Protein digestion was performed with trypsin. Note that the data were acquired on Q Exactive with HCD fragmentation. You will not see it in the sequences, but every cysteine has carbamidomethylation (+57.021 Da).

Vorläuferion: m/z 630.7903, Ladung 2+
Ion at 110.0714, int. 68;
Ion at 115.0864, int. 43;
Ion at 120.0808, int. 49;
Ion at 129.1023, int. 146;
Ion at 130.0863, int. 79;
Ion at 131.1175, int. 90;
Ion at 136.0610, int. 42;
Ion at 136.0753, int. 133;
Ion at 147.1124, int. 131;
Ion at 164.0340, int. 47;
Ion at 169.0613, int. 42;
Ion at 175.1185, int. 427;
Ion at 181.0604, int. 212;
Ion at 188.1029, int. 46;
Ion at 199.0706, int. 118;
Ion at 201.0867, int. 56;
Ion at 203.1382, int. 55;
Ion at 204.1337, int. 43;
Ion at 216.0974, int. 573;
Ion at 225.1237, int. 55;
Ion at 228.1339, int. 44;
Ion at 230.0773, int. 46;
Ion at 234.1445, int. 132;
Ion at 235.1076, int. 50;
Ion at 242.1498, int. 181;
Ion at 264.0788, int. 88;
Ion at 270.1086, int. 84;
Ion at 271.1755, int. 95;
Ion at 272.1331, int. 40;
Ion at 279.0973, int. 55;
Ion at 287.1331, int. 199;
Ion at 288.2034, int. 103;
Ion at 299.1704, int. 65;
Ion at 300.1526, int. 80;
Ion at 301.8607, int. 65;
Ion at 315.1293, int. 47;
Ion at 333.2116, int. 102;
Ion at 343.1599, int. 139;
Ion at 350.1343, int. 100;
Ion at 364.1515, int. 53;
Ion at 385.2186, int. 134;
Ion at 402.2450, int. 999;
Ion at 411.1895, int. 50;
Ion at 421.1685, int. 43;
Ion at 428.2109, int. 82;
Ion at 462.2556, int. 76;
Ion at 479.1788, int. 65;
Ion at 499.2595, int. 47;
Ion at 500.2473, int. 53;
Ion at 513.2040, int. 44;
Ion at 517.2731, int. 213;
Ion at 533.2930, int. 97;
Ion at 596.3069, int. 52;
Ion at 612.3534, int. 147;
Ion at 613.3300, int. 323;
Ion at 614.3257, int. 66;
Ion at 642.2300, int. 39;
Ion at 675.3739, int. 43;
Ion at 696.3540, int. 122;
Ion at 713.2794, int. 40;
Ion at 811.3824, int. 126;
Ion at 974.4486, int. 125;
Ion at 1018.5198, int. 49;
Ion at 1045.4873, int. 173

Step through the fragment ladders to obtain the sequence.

The neutral mass of the precursor (m/z 630.7903, 2+) is 1259.566 Da.

The y ions, taken from the C-terminus, build up from water plus a proton (19.018):
y1 147.1124: +128.0946 = K
y2 234.1445: +87.0321 = S
y3 333.2116: +99.0671 = V
y4 462.2556: +129.0440 = E
y5 533.2930: +71.0374 = A
y6 696.3540: +163.0610 = Y
y7 811.3824: +115.0284 = D
y8 974.4486: +163.0662 = Y
y9 1045.4873: +71.0387 = A
From the last y ion to the intact peptide (MH+): 215.09 = a gap (could be N + T, or Q + S, in either order)

b ladder, read from the N-terminal end, beginning with a proton (1.007):
b2 216.0974: +215.0901 = a gap (could be N + T, or Q + S, in either order)
b3 287.1331: +71.0357 = A

Reading, N- to C-terminus: [215.0901 Da]AYDYAEVSK (unresolved stretches are given as masses).

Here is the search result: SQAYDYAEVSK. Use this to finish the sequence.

215.0901 = SQ (calculated 215.091)
The whole peptide comes to 1259.567 Da, against 1259.566 measured.

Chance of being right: 0.99
Matched peaks: 129.1023: y1-H2O, 130.0863: y1-NH3, 136.0753: immonium Y, 147.1124: y1, 188.1029: a2, 199.0706: b2-NH3, 216.0974: b2, 234.1445: y2, 270.1086: b3-NH3, 287.1331: b3, 300.1526: internal AEV, 333.2116: y3, 350.1343: internal AYD, 364.1515: internal YAE, 462.2556: y4, 479.1788: internal DYAE, 533.2930: y5, 696.3540: y6, 811.3824: y7, 974.4486: y8, 1045.4873: y9